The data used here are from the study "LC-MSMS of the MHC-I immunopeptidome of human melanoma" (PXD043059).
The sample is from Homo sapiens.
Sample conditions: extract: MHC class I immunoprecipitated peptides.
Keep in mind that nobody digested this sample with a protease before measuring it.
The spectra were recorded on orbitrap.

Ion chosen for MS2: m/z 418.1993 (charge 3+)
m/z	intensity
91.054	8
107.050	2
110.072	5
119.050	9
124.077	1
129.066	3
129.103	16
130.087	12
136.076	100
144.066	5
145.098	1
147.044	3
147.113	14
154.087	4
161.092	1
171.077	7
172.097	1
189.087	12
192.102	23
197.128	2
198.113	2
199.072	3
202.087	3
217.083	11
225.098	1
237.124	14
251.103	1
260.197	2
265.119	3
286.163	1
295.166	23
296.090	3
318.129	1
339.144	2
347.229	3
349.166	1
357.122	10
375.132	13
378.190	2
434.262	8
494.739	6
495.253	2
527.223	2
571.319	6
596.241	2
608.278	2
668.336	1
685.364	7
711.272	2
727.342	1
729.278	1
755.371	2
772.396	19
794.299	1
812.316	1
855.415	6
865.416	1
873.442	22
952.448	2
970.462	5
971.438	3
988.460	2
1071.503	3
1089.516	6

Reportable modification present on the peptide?
None.

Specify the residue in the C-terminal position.
K, that is, lysine.

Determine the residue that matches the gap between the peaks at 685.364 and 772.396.
That is a gap of 87.032, so it matches serine (S) (residue mass 87.032).

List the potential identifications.
YTDTSNHSSLK [99%]

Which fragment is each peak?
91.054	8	?
107.050	2	?
110.072	5	imm(H)
119.050	9	?
124.077	1	?
129.066	3	?
129.103	16	y1-H2O
130.087	12	y1-NH3
136.076	100	imm(Y)
144.066	5	?
145.098	1	?
147.044	3	?
147.113	14	y1
154.087	4	?
161.092	1	internal-TS-CO
171.077	7	internal-TS-H2O
172.097	1	?
189.087	12	internal-TS
192.102	23	?
197.128	2	?
198.113	2	?
199.072	3	internal-TD-H2O
202.087	3	?
217.083	11	internal-TD
225.098	1	internal-HS
237.124	14	a2
251.103	1	?
260.197	2	y2
265.119	3	b2
286.163	1	y5^2
295.166	23	?
296.090	3	?
318.129	1	internal-TDT
339.144	2	internal-SNH
347.229	3	y3
349.166	1	?
357.122	10	?
375.132	13	?
378.190	2	y7-NH3^2
434.262	8	y4
494.739	6	y9^2
495.253	2	?
527.223	2	?
571.319	6	y5
596.241	2	?
608.278	2	?
668.336	1	y6-NH3
685.364	7	y6
711.272	2	?
727.342	1	?
729.278	1	?
755.371	2	y7-NH3
772.396	19	y7
794.299	1	?
812.316	1	?
855.415	6	?
865.416	1	?
873.442	22	y8
952.448	2	?
970.462	5	y9-H2O
971.438	3	y9-NH3
988.460	2	?
1071.503	3	y10-H2O
1089.516	6	y10

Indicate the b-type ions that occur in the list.
b2.

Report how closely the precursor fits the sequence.
Calculated m/z: 418.1983; error: +2.3 ppm.

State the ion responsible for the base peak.
At m/z 136.076 the ion is imm(Y), which denotes the immonium ion of tyrosine.

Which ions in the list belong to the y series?
y1, y2, y3, y4, y5, y6, y7, y8, y9 and y10.